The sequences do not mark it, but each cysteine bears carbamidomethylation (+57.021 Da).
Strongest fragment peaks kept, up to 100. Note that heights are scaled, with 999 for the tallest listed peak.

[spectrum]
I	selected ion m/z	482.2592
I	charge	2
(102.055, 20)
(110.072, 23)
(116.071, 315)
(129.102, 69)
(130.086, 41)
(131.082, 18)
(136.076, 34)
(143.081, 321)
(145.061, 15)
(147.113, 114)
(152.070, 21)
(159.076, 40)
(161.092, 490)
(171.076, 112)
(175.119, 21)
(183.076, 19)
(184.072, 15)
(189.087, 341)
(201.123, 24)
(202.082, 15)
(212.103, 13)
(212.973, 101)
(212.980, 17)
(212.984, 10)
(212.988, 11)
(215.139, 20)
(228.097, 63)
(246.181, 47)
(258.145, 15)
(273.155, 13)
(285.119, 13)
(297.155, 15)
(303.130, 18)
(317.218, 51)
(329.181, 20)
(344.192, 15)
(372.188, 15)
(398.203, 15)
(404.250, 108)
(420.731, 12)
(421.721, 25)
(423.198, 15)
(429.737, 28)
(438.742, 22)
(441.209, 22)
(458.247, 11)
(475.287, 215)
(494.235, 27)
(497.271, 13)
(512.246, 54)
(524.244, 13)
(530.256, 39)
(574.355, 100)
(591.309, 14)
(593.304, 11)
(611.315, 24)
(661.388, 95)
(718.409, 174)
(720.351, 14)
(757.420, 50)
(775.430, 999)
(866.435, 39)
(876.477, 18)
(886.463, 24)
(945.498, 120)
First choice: STGGSVASAVK
Probability correct: 99%
Other possibilities: none in contention
Monoisotopic mass: 962.5033 Da | Precursor error: +0.6 ppm | Explained intensity: 68% | Bond coverage: 10 of 10 | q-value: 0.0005 | Source protein: Histone deacetylase 1 (HDAC1, Q13547) | Residues: 113-123 | Taxon: Homo sapiens | Observed mass: 962.504 Da | Cleavage: one end was not made by the enzyme | Residues whose order the peaks leave open: none
Annotation:
m/z 147.11: y1 +K
m/z 246.18: y2 +V
m/z 317.22: y3 +A
m/z 404.25: y4 +S
m/z 475.29: y5 +A
m/z 574.36: y6 +V
m/z 661.39: y7 +S
m/z 718.41: y8 +G
m/z 775.43: y9 +G
m/z 876.48: y10 +T
m/z 438.74: y10 2+
m/z 189.09: b2 +ST
m/z 303.13: b4 +GG
m/z 129.10: y1-H2O
m/z 130.09: y1-NH3
m/z 757.42: y9-H2O
m/z 429.74: y10-H2O 2+
m/z 171.08: b2-H2O
m/z 228.10: b3-H2O
m/z 285.12: b4-H2O
m/z 161.09: a2
m/z 131.08: internal TG-CO
m/z 145.06: internal GS
m/z 159.08: internal TG
m/z 184.07: internal GGS-H2O
m/z 202.08: internal GGS
m/z 258.15: internal SVA
m/z 329.18: internal VASA

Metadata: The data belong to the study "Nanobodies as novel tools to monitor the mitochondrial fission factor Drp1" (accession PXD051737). The analysed material came from Homo sapiens. Sample details: strain: U2OS; material: cell lysate pull-down (bound fraction); extract: nanotrap immunoprecipitation. Proteolysis was carried out with trypsin. Acquisition was done on Q Exactive HF. The software merged each recognised isotope cluster into one peak at charge 1.